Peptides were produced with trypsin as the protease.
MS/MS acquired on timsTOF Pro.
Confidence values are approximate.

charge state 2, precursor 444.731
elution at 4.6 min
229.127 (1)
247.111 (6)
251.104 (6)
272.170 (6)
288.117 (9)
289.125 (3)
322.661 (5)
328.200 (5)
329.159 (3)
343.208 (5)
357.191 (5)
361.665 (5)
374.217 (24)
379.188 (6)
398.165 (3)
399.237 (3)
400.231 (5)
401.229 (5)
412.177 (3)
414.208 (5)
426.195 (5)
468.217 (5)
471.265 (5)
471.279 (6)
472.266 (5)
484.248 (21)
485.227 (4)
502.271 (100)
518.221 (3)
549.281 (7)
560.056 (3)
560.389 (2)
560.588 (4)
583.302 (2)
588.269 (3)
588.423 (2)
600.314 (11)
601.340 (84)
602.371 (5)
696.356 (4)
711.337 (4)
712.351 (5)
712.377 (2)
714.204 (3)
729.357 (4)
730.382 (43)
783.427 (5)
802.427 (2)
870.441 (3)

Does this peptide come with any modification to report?
No, none to report.

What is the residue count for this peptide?
Peptide length = 9 residues.

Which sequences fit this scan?
SAEVQGAAR
Certainty: confident, 99%

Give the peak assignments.
* 229.127 = y2-NH3
* 288.117 = b3
* 357.191 = y4-NH3
* 374.217 = y4
* 502.271 = y5
* 601.340 = y6
* 712.377 = y7-H2O
* 730.382 = y7

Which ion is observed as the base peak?
That peak, m/z 502.271, is y5: the last 5 residues (QGAAR), charge 1+.

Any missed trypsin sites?
Zero.

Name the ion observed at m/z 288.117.
The ion b3 accounts for m/z 288.117: the first 3 residues (SAE), charge 1+.

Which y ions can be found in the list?
y4, y5, y6 and y7.